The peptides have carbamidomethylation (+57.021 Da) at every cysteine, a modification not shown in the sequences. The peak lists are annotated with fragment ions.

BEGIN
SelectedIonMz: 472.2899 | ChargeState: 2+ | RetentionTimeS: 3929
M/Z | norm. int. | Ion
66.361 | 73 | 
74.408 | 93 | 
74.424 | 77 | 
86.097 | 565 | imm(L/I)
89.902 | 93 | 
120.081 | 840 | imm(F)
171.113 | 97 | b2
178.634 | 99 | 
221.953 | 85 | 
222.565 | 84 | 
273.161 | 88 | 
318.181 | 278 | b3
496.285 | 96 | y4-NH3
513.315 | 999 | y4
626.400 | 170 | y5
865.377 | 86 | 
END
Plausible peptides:
1. LGFLPQIR (good, 90%)
Precursor error: +0.2 ppm
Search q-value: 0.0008

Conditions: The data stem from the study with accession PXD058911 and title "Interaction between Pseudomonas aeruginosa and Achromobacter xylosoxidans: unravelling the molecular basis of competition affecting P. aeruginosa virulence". Species listed for the study: Pseudomonas aeruginosa and Achromobacter xylosoxidans. The proteins had been digested by trypsin. Measurements were performed with Q Exactive HF as the instrument.